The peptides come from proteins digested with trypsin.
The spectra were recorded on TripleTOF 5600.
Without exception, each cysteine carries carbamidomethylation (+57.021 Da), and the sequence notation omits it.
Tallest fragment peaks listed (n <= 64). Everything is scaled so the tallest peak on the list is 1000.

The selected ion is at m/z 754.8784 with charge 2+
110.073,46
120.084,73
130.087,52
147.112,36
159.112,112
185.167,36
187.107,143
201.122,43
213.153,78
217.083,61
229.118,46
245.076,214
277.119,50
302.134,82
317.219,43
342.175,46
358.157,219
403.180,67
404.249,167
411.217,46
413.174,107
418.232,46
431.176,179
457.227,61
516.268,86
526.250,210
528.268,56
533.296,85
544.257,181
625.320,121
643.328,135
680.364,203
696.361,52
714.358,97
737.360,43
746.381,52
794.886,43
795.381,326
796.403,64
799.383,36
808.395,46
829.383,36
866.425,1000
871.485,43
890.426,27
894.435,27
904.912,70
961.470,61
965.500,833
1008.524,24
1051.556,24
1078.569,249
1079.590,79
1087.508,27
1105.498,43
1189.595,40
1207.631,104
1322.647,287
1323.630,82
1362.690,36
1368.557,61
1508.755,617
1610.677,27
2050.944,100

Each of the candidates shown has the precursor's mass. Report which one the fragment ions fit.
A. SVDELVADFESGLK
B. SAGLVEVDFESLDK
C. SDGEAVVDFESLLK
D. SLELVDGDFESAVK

It's A: SVDELVADFESGLK.

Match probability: 99%
Matched peaks: 120.084 is F immonium; 130.087 is y1-NH3; 147.112 is y1; 159.112 is a2; 187.107 is b2; 217.083 is ES internal; 245.076 is DE internal; 277.119 is FE internal; 302.134 is b3; 317.219 is y3; 358.157 is DEL internal; 403.180 is a4; 404.249 is y4; 413.174 is b4-H2O; 431.176 is b4; 457.227 is VDEL internal; 516.268 is y5-NH3; 526.250 is b5-H2O; 533.296 is y5; 544.257 is b5; 625.320 is b6-H2O; 643.328 is b6; 680.364 is y6; 696.361 is b7-H2O; 714.358 is b7; 795.381 is y7; 829.383 is b8; 866.425 is y8; 965.500 is y9; 1078.569 is y10; 1087.508 is b10-H2O; 1105.498 is b10; 1189.595 is y11-H2O; 1207.631 is y11; 1322.647 is y12